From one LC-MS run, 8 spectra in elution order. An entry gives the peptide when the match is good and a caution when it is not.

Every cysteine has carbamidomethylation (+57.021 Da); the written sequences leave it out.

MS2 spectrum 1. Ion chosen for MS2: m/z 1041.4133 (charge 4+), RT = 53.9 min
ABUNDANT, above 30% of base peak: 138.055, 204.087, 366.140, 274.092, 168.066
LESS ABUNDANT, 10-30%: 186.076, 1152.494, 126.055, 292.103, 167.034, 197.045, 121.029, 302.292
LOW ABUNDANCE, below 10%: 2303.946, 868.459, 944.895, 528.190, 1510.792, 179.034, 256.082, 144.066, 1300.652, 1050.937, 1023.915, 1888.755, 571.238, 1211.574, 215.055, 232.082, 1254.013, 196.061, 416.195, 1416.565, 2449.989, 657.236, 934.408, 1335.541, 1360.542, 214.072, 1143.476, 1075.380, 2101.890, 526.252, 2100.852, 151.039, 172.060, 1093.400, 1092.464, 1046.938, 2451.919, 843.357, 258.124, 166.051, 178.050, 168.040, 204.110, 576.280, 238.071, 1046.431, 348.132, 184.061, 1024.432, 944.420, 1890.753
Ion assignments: y4 526.25, y14^2+ 843.36, b2 +AW 258.12, b4 +GT 416.20, b9 1093.40, b12 +PAV 1360.54, b9-H2O 1075.38, HexNAc fragment 138.06, HexNAc fragment 144.07, HexNAc-2H2O 168.07, HexNAc-H2O 186.08, HexNAc 204.09, NeuAc-H2O 274.09, NeuAc 292.10, HexHexNAc 366.14, Hex2HexNAc 528.19, HexHexNAcNeuAc 657.24, Y0^2+ 1050.94, Y1^2+ 1152.49, Y2^2+ 1254.01, Y1 2303.95
Proposed peptide: AWGTPCEMCPAVN(HexNAc4Hex5Fuc1NeuAc1)TSEYK selected as M+2 - 90%
PTMs: an N-glycan of composition HexNAc4Hex5Fuc1NeuAc1 on N13; Cleavages seen: 5 of 17; Organism: Homo sapiens; Precursor neutral mass: 4161.624 Da (M+2 peak)

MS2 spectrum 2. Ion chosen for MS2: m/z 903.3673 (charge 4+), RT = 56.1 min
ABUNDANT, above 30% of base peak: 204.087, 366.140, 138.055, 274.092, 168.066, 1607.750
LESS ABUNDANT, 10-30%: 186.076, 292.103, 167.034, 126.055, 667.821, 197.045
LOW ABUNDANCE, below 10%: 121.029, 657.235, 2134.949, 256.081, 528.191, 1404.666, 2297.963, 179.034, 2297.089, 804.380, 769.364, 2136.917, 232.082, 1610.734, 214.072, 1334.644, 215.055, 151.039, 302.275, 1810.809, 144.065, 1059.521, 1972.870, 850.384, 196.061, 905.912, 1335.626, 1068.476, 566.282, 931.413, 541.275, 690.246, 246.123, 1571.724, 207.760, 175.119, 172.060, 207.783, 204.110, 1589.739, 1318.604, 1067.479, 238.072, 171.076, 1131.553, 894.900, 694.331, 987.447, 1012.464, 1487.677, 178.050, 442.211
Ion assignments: y1 +R 175.12, y11 1131.55, y11^2+ 566.28, b4 442.21, b5 +V 541.28, b7-H2O 694.33, a2 246.12, HexNAc fragment 138.06, HexNAc fragment 144.07, HexNAc-2H2O 168.07, HexNAc-H2O 186.08, HexNAc 204.09, NeuAc-H2O 274.09, NeuAc 292.10, HexHexNAc 366.14, Hex2HexNAc 528.19, HexHexNAcNeuAc 657.24, Y1^2+ 804.38, Y2^2+ 905.91, Y0 1404.67, Y1 1607.75, Y2 1810.81, Y3 1972.87, Y4 2134.95
Proposed peptide: SWPAVGN(HexNAc4Hex5NeuAc2)CSSALR selected as M+1 - 90%
PTMs: an N-glycan of composition HexNAc4Hex5NeuAc2 on N7; Cleavages seen: 4 of 12; Organism: Homo sapiens; Precursor neutral mass: 3609.440 Da (M+1 peak)

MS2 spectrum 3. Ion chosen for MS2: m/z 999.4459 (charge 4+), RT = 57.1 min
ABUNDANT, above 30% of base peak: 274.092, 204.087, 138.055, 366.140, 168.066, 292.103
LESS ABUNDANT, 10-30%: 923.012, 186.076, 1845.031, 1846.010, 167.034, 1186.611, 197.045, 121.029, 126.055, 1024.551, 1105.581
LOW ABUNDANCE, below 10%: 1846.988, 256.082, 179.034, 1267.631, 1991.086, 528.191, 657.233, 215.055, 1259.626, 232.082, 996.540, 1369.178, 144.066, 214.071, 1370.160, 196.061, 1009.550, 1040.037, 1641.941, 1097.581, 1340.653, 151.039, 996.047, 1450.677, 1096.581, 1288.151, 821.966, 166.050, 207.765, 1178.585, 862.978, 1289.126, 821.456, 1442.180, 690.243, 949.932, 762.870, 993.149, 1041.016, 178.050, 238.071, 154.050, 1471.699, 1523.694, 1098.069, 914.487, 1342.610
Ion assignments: no assignments
Proposed peptide: unknown
Precursor neutral mass: 3993.754 Da

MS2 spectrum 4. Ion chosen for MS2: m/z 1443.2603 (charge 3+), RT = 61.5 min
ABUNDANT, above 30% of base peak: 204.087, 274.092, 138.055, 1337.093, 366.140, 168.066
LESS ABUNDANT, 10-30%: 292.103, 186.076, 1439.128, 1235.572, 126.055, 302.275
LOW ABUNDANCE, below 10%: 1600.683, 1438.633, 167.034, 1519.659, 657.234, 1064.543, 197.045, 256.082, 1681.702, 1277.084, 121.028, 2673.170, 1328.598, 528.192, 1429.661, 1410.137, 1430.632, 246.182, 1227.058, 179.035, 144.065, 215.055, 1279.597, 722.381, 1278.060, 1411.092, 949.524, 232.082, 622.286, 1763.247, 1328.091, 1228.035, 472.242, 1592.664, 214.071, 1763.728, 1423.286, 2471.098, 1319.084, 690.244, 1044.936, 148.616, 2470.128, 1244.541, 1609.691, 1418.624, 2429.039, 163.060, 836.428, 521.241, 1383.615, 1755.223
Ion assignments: y2 +VK 246.18, y4 +CD 521.24, y5 +T 622.29, b5 472.24, b7 +IH 722.38, b8 +N 836.43, b9 +L 949.52, b10 +D 1064.54, b13 +YSD 1429.66, HexNAc fragment 138.06, HexNAc fragment 144.07, HexNAc-2H2O 168.07, HexNAc-H2O 186.08, HexNAc 204.09, NeuAc-H2O 274.09, NeuAc 292.10, HexHexNAc 366.14, Hex2HexNAc 528.19, HexHexNAcNeuAc 657.23, Y0^2+ 1235.57, Y1^2+ 1337.09, Y1+Fuc^2+ 1410.14, Y2^2+ 1438.63, Y3^2+ 1519.66, Y4^2+ 1600.68, Y0 2470.13, Y2^2+ M+1 1439.13
Proposed peptide: DGSIVIHNLDYSDN(HexNAc3Hex5Fuc1NeuAc1)GTFTCDVK selected as M+1 - 90%
PTMs: an N-glycan of composition HexNAc3Hex5Fuc1NeuAc1 on N14; Cleavages seen: 9 of 21; Organism: Homo sapiens; Precursor neutral mass: 4326.759 Da (M+1 peak)

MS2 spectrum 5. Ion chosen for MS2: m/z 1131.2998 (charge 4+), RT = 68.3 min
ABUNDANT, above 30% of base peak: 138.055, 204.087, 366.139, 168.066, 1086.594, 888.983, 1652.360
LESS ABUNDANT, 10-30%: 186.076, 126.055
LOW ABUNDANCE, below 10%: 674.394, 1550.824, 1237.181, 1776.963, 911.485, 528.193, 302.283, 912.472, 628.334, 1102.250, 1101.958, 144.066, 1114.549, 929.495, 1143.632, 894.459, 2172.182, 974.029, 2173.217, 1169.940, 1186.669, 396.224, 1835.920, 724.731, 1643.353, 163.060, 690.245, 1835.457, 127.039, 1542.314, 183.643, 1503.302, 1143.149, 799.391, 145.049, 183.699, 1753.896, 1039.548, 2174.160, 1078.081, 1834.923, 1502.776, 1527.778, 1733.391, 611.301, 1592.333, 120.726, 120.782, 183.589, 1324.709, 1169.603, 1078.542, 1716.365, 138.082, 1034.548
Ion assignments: y6 674.39, y16 1776.96, y16^2+ 888.98, y18^2+ +GL 974.03, y20 +PQ 2172.18, y20^2+ 1086.59, y20^3+ 724.73, y21^2+ +I 1143.15, y22^2+ +S 1186.67, y23^2+ +T 1237.18, b6 628.33, b9 +TSI 929.50, b13 1324.71, y20-NH3^2+ 1078.08, b6-NH3 611.30, b8-NH3 799.39, b9-H2O 911.49, b9-NH3 912.47, HexNAc fragment 138.06, HexNAc fragment 144.07, HexNAc-2H2O 168.07, HexNAc-H2O 186.08, HexNAc 204.09, HexHexNAc 366.14, Hex2HexNAc 528.19, Y2^3+ 1169.60, Y0^2+ 1550.82, Y1^2+ 1652.36, Y2^2+ 1753.90, Y3^2+ 1834.92, int. IPQG 396.22, Y2^3+ M+1 1169.94
Proposed peptide: IADTN(HexNAc3Hex5)ITSIPQGLPPSLTELHLDGNKISR selected as M+2 - 90%
PTMs: an N-glycan of composition HexNAc3Hex5 on N5; Cleavages seen: 7 of 28; Organism: Homo sapiens; Precursor neutral mass: 4521.170 Da (M+2 peak)

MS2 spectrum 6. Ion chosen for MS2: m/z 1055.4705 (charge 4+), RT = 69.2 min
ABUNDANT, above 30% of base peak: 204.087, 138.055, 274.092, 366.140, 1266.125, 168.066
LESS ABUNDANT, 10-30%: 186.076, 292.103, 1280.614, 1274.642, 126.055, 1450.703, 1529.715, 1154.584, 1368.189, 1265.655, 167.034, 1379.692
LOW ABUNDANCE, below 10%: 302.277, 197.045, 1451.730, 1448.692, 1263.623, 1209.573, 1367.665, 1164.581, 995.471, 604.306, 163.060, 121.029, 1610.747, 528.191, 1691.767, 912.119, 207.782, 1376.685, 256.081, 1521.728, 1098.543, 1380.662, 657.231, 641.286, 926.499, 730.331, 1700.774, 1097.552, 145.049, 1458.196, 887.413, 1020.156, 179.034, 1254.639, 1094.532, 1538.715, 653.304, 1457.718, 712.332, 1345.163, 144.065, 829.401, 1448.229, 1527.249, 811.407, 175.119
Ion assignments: no assignments
Proposed peptide: none found
Precursor neutral mass: 4217.853 Da

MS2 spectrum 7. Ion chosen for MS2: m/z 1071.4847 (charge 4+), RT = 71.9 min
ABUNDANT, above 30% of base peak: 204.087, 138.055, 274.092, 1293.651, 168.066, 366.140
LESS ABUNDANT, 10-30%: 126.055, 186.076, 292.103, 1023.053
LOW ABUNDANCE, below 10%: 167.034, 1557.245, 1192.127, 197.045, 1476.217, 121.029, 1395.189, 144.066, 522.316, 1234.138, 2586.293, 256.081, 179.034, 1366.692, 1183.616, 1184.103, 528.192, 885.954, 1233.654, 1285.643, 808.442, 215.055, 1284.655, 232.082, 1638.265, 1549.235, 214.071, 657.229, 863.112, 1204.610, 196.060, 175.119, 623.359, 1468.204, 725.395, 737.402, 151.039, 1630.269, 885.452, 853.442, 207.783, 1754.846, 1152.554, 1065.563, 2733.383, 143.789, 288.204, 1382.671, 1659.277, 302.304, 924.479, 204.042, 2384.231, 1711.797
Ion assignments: y1 +R 175.12, y2 +L 288.20, y4 +PH 522.32, y5 +T 623.36, y6 +N 737.40, y7 +A 808.44, y10 +GSL 1065.56, b12 1204.61, y18-H2O^2+ 924.48, HexNAc fragment 138.06, HexNAc fragment 144.07, HexNAc-2H2O 168.07, HexNAc-H2O 186.08, HexNAc 204.09, NeuAc-H2O 274.09, NeuAc 292.10, HexHexNAc 366.14, Hex2HexNAc 528.19, HexHexNAcNeuAc 657.23, Y0^2+ 1192.13, Y1^2+ 1293.65, Y1+Fuc^2+ 1366.69, Y2^2+ 1395.19, Y2+Fuc^2+ 1468.20, Y3^2+ 1476.22, Y4^2+ 1557.25, Y5^2+ 1638.27, Y1 2586.29
Proposed peptide: LGLSFNSISAVDN(HexNAc4Hex4Fuc1NeuAc1)GSLANTPHLR selected as M+2 - 90%
PTMs: an N-glycan of composition HexNAc4Hex4Fuc1NeuAc1 on N13; Cleavages seen: 8 of 22; Organism: Homo sapiens; Precursor neutral mass: 4281.910 Da (M+2 peak)

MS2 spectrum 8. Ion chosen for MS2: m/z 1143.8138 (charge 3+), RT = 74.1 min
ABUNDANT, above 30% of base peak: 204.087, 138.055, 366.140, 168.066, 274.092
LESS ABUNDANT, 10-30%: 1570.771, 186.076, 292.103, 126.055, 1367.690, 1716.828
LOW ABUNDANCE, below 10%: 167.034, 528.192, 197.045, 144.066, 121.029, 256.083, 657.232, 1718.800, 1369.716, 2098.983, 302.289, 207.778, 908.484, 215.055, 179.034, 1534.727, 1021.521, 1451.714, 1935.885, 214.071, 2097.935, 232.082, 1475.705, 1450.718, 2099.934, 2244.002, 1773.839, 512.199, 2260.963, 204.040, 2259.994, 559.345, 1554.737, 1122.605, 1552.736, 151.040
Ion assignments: y5 559.35, y8 +FSD 908.48, y10 +TL 1122.61, b9 1021.52, HexNAc fragment 138.06, HexNAc fragment 144.07, HexNAc-2H2O 168.07, HexNAc-H2O 186.08, HexNAc 204.09, NeuAc-H2O 274.09, NeuAc 292.10, HexHexNAc 366.14, HexHexNAcFuc 512.20, Hex2HexNAc 528.19, HexHexNAcNeuAc 657.23, Y0 1367.69, Y1 1570.77, Y1+Fuc 1716.83, Y2 1773.84, Y3 1935.89, Y4 2097.94, Y5 2259.99
Proposed peptide: N(HexNAc4Hex5Fuc1NeuAc1)MTLFSDLVAEK selected as M+2 - 90%
PTMs: an N-glycan of composition HexNAc4Hex5Fuc1NeuAc1 on N1; Cleavages seen: 4 of 11; Organism: Homo sapiens; Precursor neutral mass: 3428.420 Da (M+2 peak)

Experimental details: Origin (species): Homo sapiens. Protein digestion was performed with trypsin. These are HCD spectra acquired on Q Exactive HF.